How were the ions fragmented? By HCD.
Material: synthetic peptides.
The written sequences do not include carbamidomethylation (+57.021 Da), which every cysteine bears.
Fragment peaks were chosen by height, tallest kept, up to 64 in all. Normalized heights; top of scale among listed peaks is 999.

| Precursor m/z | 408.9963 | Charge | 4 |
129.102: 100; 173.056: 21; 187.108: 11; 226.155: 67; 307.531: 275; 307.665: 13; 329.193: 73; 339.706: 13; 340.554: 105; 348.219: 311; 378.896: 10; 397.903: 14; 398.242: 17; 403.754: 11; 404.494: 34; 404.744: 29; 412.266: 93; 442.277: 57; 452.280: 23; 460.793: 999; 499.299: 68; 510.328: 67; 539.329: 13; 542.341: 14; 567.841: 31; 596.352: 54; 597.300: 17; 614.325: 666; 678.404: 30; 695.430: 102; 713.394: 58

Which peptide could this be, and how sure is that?
- RATLGDVPKPGLRPR (prob. 99%)

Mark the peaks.
y8(2+) 460.793; b6 614.325; y6(2+) 348.219; y8(3+) 307.531; y9(3+) 340.554; y6 695.430; y7(2+) 412.266; b3 329.193; b5 499.299; y9(2+) 510.328; internal PK 226.155; b7 713.394; b4 442.277; y11(2+) 596.352; p-H2O(4+) 404.494; y10(2+) 567.841; y6-NH3 678.404; p-NH3(4+) 404.744; y8-NH3(2+) 452.280; internal GD 173.056; y11(3+) iso1 398.242; b6-NH3 597.300; y11(3+) 397.903; b6(2+) 307.665; y6-NH3(2+) 339.706; y7-NH3(2+) 403.754; y10(3+) 378.896

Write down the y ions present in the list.
y6, y7, y8, y9, y10 and y11.

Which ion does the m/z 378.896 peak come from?
m/z 378.896 = y10(3+); the last 10 residues (DVPKPGLRPR), charge 3+.

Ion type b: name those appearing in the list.
b3, b4, b5, b6 and b7.